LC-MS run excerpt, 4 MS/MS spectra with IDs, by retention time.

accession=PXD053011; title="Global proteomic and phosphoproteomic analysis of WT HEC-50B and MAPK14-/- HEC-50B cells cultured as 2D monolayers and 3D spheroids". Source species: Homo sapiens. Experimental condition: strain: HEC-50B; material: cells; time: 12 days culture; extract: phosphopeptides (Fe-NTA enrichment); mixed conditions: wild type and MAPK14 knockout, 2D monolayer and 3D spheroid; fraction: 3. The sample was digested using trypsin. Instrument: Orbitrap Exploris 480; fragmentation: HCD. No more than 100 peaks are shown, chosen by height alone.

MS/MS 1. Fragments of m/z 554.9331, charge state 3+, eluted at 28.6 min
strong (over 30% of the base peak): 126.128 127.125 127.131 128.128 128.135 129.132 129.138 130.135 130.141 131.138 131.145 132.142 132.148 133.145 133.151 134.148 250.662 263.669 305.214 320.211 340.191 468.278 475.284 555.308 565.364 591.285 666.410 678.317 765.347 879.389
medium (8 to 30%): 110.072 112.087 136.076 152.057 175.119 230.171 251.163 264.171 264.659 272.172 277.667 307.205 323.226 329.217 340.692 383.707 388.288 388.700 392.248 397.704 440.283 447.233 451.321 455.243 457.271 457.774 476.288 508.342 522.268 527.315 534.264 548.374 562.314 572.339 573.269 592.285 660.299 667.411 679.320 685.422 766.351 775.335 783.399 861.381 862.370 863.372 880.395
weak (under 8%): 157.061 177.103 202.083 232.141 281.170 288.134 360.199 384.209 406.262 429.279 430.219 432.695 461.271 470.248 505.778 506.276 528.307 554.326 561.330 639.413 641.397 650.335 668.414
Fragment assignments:
* 175.119 = y1+ +R
* 232.141 = y2+ +G
* 360.199 = y3+ +Q
* 447.233 = y4+ +S
* 534.264 = y5+ +S
* 591.285 = y6+ +G
* 678.317 = y7+ +S
* 765.347 = y8+ +S
* 879.389 = y9+ +N
* 406.262 = b1+ +(+304.21)-T
* 783.399 = b4+ +S(+79.97)PL
* 861.381 = y9-H2O+
* 862.370 = y9-NH3+
* 475.284 = b2-H3PO4+
* 572.339 = b3-H3PO4+
* 685.422 = b4-H3PO4+
* 112.087 = imm R-NH3
* 305.214 = tag ion
* 126.128 = tag reporter
* 127.125 = tag reporter
* 127.131 = tag reporter
* 128.128 = tag reporter
* 128.135 = tag reporter
* 129.132 = tag reporter
* 129.138 = tag reporter
* 130.135 = tag reporter
* 130.141 = tag reporter
* 131.138 = tag reporter
* 131.145 = tag reporter
* 132.142 = tag reporter
* 132.148 = tag reporter
* 133.145 = tag reporter
* 133.151 = tag reporter
* 134.148 = tag reporter
* 476.288 = b2-H3PO4+ iso1
* 592.285 = y6+ iso1
* 679.320 = y7+ iso1
* 766.351 = y8+ iso1
* 863.372 = y9-NH3+ iso1
* 880.395 = y9+ iso1
Possible identities:
* (+304.21)-TS(+79.97)PLNSSGSSQGR at M+1 (0.99)
Molecular formula: C57[13C]7H110N19[15N]2O28P
Calculated monoisotopic mass: 1660.7742 Da

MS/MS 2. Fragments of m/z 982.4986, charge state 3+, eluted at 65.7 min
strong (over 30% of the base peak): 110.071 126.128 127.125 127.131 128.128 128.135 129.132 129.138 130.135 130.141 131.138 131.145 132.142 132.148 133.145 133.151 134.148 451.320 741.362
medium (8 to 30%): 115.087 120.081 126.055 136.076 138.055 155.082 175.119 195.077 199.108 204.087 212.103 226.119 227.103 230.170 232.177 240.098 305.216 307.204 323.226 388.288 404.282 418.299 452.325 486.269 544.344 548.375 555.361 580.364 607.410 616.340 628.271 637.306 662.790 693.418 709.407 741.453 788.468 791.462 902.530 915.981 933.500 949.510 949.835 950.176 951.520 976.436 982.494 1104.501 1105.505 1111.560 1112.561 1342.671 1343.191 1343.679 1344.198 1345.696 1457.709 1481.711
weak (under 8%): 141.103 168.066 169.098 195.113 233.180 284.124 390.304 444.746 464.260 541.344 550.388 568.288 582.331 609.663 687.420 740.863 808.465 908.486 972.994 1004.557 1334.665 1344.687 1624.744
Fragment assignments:
* 175.119 = y1+ +R
* 687.420 = y6+
* 788.468 = y7+ +T
* 951.520 = y8+ +Y
* 1111.560 = y9+ +C(+57.02)
* 404.282 = b1+ +(+304.21)-V
* 541.344 = b2+ +H
* 741.453 = b4+ +TV
* 444.746 = b5++ +M(+15.99)
* 616.340 = b8++ +TLE
* 933.500 = y8-H2O+
* 486.269 = b6-H2O++
* 110.071 = imm H
* 136.076 = imm Y
* 305.216 = tag ion
* 126.128 = tag reporter
* 127.125 = tag reporter
* 127.131 = tag reporter
* 128.128 = tag reporter
* 128.135 = tag reporter
* 129.132 = tag reporter
* 129.138 = tag reporter
* 130.135 = tag reporter
* 130.141 = tag reporter
* 131.138 = tag reporter
* 131.145 = tag reporter
* 132.142 = tag reporter
* 132.148 = tag reporter
* 133.145 = tag reporter
* 133.151 = tag reporter
* 134.148 = tag reporter
* 1112.561 = y9+ iso1
Possible identities:
* (+304.21)-VHTVM(+15.99)TLEQQDMVC(+57.02)YTAQTLVR at M+2 (0.85)
Molecular formula: C119[13C]7H208N32[15N]2O40S3
Calculated monoisotopic mass: 2942.4625 Da

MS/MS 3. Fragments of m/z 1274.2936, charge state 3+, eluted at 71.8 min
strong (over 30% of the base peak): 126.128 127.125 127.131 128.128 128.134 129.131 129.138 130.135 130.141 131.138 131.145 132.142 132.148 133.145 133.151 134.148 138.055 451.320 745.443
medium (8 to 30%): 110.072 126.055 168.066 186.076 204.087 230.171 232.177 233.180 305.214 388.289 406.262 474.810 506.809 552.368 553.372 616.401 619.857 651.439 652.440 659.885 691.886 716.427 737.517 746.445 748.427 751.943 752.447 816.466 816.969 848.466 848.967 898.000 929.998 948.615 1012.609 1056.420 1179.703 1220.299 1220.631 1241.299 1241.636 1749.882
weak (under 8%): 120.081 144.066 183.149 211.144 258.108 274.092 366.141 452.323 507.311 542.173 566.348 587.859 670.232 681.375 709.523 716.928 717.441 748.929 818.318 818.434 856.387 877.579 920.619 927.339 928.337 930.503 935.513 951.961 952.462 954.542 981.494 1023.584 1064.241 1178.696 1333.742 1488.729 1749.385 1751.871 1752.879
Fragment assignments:
* 737.517 = b1+ +(+304.21)-K(+304.21)
* 1012.609 = b4+ +M(+15.99)GA
* 506.809 = b4++
* 619.857 = b6++ +PE
* 691.886 = b8++ +SG
* 748.427 = b9++ +L
* 848.466 = b11++ +AE
* 929.998 = b12++ +Y
* 1333.742 = b16++
* 818.318 = y8-H3PO4+
* 1056.420 = y10-H3PO4+
* 1488.729 = y11-H3PO4+
* 877.579 = b3-CH4SO+
* 948.615 = b4-CH4SO+
* 709.523 = a1+
* 1241.299 = precursor-H3PO4+++
* 110.072 = imm H
* 120.081 = imm F
* 305.214 = tag ion
* 126.128 = tag reporter
* 127.125 = tag reporter
* 127.131 = tag reporter
* 128.128 = tag reporter
* 128.134 = tag reporter
* 129.131 = tag reporter
* 129.138 = tag reporter
* 130.135 = tag reporter
* 130.141 = tag reporter
* 131.138 = tag reporter
* 131.145 = tag reporter
* 132.142 = tag reporter
* 132.148 = tag reporter
* 133.145 = tag reporter
* 133.151 = tag reporter
* 134.148 = tag reporter
* 507.311 = b4++ iso1
* 748.929 = b9++ iso1
* 848.967 = b11++ iso1
* 930.503 = b12++ iso1
* 1241.636 = precursor-H3PO4+++ iso1
Possible identities:
* (+304.21)-K(+304.21)M(+15.99)GAPESGLAEYLFDK(+304.21)HTLGDS(+79.97)DNES at M+1 (0.85)
* (+304.21)-K(+304.21)M(+15.99)GAPESGLAEYLFDK(+304.21)HT(+79.97)LGDSDNES at M+1 (0.05)
Molecular formula: C144[13C]21H259N34[15N]6O58PS
Calculated monoisotopic mass: 3818.8532 Da

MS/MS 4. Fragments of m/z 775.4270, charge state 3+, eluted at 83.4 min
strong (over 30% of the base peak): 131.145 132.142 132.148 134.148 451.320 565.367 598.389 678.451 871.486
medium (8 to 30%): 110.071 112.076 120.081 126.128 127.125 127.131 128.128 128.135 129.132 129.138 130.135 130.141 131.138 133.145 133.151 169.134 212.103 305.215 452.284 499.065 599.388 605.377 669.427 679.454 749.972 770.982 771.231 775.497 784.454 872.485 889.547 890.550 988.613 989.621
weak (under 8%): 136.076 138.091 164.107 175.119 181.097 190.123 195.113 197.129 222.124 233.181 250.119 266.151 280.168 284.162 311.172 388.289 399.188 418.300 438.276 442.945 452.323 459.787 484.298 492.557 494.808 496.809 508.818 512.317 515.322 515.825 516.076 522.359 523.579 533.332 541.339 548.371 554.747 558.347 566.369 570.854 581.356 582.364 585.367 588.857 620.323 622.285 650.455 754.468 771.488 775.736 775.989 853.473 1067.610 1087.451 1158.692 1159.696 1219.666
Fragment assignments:
* 451.320 = y1+ +K(+304.21)
* 598.389 = y2+ +F
* 669.427 = y3+ +A
* 784.454 = y4+ +D
* 871.486 = y5+ +S
* 1067.610 = y7+ +PV
* 452.284 = b1+ +(+304.21)-F
* 565.367 = b2+ +I
* 678.451 = b3+ +L
* 889.547 = b5+ +PN
* 988.613 = b6+ +V
* 853.473 = y5-H2O+
* 1158.692 = b8-H3PO4+
* 650.455 = a3+
* 169.134 = int. PV-CO
* 197.129 = int. PV
* 212.103 = int. PN
* 266.151 = int. PVS-H2O
* 284.162 = int. PVS
* 311.172 = int. PNV
* 399.188 = int. PVSD
* 120.081 = imm F
* 305.215 = tag ion
* 126.128 = tag reporter
* 127.125 = tag reporter
* 127.131 = tag reporter
* 128.128 = tag reporter
* 128.135 = tag reporter
* 129.132 = tag reporter
* 129.138 = tag reporter
* 130.135 = tag reporter
* 130.141 = tag reporter
* 131.138 = tag reporter
* 131.145 = tag reporter
* 132.142 = tag reporter
* 132.148 = tag reporter
* 133.145 = tag reporter
* 133.151 = tag reporter
* 134.148 = tag reporter
* 452.323 = y1+ iso1
* 566.369 = b2+ iso1
* 599.388 = y2+ iso1
* 679.454 = b3+ iso1
* 872.485 = y5+ iso1
* 890.550 = b5+ iso1
* 989.621 = b6+ iso1
* 1159.696 = b8-H3PO4+ iso1
Possible identities:
* (+304.21)-FILPNVST(+79.97)PVSDAFK(+304.21) at M+1 (0.95)
Molecular formula: C93[13C]14H170N19[15N]4O31P
Calculated monoisotopic mass: 2322.2522 Da